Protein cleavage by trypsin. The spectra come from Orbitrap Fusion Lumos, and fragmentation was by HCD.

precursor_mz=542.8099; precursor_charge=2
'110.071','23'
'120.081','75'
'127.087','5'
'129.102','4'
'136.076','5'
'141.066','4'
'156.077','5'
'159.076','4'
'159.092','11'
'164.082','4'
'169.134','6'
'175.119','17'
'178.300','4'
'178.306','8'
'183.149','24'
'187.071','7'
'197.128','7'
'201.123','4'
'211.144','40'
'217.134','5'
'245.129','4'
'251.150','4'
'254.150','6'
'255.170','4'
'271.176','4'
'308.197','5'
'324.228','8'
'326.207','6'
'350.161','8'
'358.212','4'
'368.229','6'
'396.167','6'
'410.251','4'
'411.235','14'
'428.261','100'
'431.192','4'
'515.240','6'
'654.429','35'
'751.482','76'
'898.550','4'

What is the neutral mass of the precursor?
A neutral mass of 1083.605 Da follows from (m/z − 1.00728) × 2.

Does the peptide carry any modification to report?
The answer is no.

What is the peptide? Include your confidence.
ADFPLIPVGR, probability 99%

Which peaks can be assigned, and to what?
[(175.12, "y1 +R"), (428.26, "y4 +PVG"), (271.18, "y5++ +I"), (654.43, "y6 +L"), (751.48, "y7 +P"), (898.55, "y8 +F"), (187.07, "b2 +AD"), (431.19, "b4 +FP"), (410.25, "y4-H2O"), (411.24, "y4-NH3"), (159.08, "a2"), (169.13, "internal PV-CO"), (183.15, "internal PL-CO"), (197.13, "internal PV"), (211.14, "internal PL"), (217.13, "internal FP-CO"), (245.13, "internal FP"), (254.15, "internal PVG"), (324.23, "internal PLI"), (358.21, "internal FPL"), (120.08, "immonium F")]

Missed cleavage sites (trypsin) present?
Missed cleavages: none.

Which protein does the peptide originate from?
Catalase (O3P69_008712, D0EVW7), residues 302 to 311.

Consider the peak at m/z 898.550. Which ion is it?
Peak at m/z 898.550, assigned y8: the last 8 residues (FPLIPVGR), charge 1+.